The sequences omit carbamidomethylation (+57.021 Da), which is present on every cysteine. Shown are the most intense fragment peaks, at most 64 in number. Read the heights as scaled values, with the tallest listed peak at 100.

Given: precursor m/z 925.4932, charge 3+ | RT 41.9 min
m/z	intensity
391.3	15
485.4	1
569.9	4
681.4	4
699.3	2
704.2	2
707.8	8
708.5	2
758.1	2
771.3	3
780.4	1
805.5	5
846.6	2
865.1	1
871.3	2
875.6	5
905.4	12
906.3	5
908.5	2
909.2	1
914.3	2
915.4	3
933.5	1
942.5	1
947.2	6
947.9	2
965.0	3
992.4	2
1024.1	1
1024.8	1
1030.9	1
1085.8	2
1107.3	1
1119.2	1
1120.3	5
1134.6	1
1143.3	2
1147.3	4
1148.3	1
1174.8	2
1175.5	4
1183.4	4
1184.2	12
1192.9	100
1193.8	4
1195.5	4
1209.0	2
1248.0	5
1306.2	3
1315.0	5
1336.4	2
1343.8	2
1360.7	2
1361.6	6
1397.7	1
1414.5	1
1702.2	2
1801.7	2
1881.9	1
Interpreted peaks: y3 (391.3); y7 (846.6); y13^2 (707.8); b12 (1360.7); b18^2 (965.0); b22^2 (1192.9); b24^2 (1315.0); b15-18^2 (805.5); b17-18^2 (905.4)
Candidates:
* ATEFIQGGWEKLPGLTVTNQNVPFK (98%)
Modifications: none
Calculated mass: 2773.4439 Da
Matched intensity: 53%
Protein: Oligopeptide ABC transporter, substrate binding protein (oppA, F9UN51)
Protein positions: 404-428
Organism: Lactiplantibacillus plantarum
Neutral mass: 2773.458 Da
Residues whose order the peaks leave open: A1-L12, P13-T18, N19-V22, P23-F24

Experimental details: Material from Lactiplantibacillus plantarum WCFS1 was analysed. Sample details: strain: WCFS1; material: culture supernatant proteins; medium: chemically defined medium; extract: TCA precipitation, SDS-PAGE gel slices; genotype: lgt deletion mutant; fraction: gel slice 2. The digesting enzyme was trypsin. These are CID spectra acquired on LTQ Orbitrap. Expect fragment mass errors of up to 0.5 m/z.